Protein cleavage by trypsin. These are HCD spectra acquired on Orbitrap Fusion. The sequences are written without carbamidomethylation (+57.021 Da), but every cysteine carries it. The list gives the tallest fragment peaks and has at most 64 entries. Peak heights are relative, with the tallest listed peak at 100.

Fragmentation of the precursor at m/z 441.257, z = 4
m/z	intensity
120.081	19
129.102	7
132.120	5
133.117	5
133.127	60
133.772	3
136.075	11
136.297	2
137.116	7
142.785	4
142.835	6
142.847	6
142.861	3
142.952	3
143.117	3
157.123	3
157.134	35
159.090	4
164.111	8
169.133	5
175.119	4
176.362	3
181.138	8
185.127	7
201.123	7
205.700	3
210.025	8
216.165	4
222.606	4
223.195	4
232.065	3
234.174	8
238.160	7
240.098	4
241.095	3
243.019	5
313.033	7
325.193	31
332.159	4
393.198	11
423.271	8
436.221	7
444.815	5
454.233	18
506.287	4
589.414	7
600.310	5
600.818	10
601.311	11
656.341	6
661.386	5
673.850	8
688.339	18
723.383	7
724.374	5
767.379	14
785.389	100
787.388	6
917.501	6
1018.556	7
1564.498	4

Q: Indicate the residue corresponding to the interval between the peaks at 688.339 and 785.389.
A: Gap 97.050: proline (P), residue mass 97.053.

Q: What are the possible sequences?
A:
- AIK[Label:2H(4)]VEQATK[Label:2H(4)]PSFESGR[Label:13C(6)] | 99%

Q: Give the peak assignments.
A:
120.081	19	immonium F
129.102	7	unknown
132.120	5	unknown
133.117	5	unknown
133.127	60	unknown
133.772	3	unknown
136.075	11	unknown
136.297	2	unknown
137.116	7	unknown
142.785	4	unknown
142.835	6	unknown
142.847	6	unknown
142.861	3	unknown
142.952	3	unknown
143.117	3	unknown
157.123	3	unknown
157.134	35	a2
159.090	4	unknown
164.111	8	y1-NH3
169.133	5	unknown
175.119	4	unknown
176.362	3	unknown
181.138	8	y1
185.127	7	b2
201.123	7	unknown
205.700	3	unknown
210.025	8	unknown
216.165	4	internal TK[Label:2H(4)]-H2O
222.606	4	unknown
223.195	4	unknown
232.065	3	unknown
234.174	8	internal TK[Label:2H(4)]
238.160	7	y2
240.098	4	unknown
241.095	3	unknown
243.019	5	unknown
313.033	7	unknown
325.193	31	y3
332.159	4	internal PSF
393.198	11	y7(2+)
423.271	8	unknown
436.221	7	y4-H2O
444.815	5	unknown
454.233	18	y4
506.287	4	unknown
589.414	7	unknown
600.310	5	unknown
600.818	10	y11-NH3(2+)
601.311	11	y5
656.341	6	unknown
661.386	5	unknown
673.850	8	y12(2+)
688.339	18	y6
723.383	7	y13(2+)
724.374	5	unknown
767.379	14	y7-H2O
785.389	100	y7
787.388	6	unknown
917.501	6	y8
1018.556	7	y9
1564.498	4	unknown

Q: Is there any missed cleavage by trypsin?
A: Missed sites: 0.

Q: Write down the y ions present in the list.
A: y1, y2, y3, y4, y5, y6, y7, y8, y9, y12 and y13.

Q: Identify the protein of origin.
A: RNA-binding motif protein, X chromosome (RBMX, P38159), residues 78 to 93.